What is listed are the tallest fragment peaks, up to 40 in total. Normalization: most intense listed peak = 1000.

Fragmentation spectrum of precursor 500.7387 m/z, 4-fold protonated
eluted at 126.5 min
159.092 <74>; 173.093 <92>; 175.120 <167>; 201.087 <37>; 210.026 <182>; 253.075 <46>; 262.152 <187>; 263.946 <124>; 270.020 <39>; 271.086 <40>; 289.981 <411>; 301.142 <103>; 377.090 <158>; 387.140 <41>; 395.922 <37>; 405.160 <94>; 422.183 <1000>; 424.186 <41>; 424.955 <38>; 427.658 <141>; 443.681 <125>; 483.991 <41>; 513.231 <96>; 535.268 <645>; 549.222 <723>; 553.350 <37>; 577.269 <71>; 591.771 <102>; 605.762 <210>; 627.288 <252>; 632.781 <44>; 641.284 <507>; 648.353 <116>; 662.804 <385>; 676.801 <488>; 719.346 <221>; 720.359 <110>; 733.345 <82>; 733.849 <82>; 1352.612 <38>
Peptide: AELMMLSAPDLAALLC(cam)SR with a calcium ion in place of two protons (+37.947 Da) (unlocalised) - low, 40%
Ions assigned:
159.092 <74> <?>; 173.093 <92> <a(2)>; 175.120 <167> <y(1)>; 201.087 <37> <b(2)>; 210.026 <182> <?>; 253.075 <46> <?>; 262.152 <187> <y(2)>; 263.946 <124> <?>; 270.020 <39> <?>; 271.086 <40> <?>; 289.981 <411> <?>; 301.142 <103> <?>; 377.090 <158> <?>; 387.140 <41> <?>; 395.922 <37> <?>; 405.160 <94> <y(3)-NH3>; 422.183 <1000> <y(3)>; 424.186 <41> <?>; 424.955 <38> <?>; 427.658 <141> <?>; 443.681 <125> <?>; 483.991 <41> <?>; 513.231 <96> <?>; 535.268 <645> <y(4)>; 549.222 <723> <?>; 553.350 <37> <?>; 577.269 <71> <y(10)^2>; 591.771 <102> <?>; 605.762 <210> <?>; 627.288 <252> <?>; 632.781 <44> <?>; 641.284 <507> <?>; 648.353 <116> <y(5)>; 662.804 <385> <?>; 676.801 <488> <?>; 719.346 <221> <?>; 720.359 <110> <?>; 733.345 <82> <?>; 733.849 <82> <?>; 1352.612 <38> <?>

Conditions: The protein sample was treated with trypsin for digestion. Spectra from Q Exactive.